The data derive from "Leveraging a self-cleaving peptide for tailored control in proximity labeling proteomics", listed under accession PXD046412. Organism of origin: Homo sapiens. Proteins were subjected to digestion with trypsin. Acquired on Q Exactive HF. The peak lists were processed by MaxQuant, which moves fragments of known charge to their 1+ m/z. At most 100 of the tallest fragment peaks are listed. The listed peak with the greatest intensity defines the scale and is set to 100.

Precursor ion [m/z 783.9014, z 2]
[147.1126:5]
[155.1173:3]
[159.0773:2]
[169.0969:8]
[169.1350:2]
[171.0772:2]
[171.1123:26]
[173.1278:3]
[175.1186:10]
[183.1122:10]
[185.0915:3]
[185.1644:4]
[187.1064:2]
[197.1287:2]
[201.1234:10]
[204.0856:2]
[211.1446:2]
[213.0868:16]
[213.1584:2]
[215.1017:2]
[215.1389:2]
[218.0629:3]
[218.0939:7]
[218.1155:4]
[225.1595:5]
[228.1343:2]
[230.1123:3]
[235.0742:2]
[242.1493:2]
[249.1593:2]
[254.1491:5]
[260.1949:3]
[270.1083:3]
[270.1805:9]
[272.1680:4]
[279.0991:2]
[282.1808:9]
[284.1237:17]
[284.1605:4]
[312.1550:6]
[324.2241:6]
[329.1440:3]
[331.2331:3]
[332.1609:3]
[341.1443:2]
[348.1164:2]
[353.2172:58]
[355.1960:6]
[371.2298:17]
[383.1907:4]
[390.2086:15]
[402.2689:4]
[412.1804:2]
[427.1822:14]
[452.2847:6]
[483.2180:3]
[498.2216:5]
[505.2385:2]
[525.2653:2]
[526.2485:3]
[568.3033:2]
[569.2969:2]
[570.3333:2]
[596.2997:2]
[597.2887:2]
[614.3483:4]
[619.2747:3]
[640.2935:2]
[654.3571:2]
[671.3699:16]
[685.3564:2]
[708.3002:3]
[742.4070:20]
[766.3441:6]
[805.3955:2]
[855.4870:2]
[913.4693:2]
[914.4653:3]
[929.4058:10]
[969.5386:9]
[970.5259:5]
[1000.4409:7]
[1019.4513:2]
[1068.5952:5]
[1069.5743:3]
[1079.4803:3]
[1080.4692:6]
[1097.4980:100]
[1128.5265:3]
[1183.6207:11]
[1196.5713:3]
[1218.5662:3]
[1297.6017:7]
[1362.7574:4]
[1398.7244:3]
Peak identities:
147.1126	y1
260.1949	y2
331.2331	y3
402.2689	y4
614.3483	y6
671.3699	y7
742.4070	y8
855.4870	y9
970.5259	y10
1069.5743	y11
1398.7244	y14
169.0969	b2
284.1237	b3
383.1907	b4
498.2216	b5
597.2887	b6
1218.5662	b13-H2O
355.1960	a4
Peptide: APDVDVN[+0.9840]IAGPDAALK
Conf.: 60%
Alternative assignments: APDVDVNIAGPDAALK with an M+1 precursor (prob. 40%)
The 1 Da shift has two readings: isotope or deamidation.
From protein: Neuroblast differentiation-associated protein AHNAK (AHNAK, Q09666)
Location: 5057-5072
Protein's organism: Homo sapiens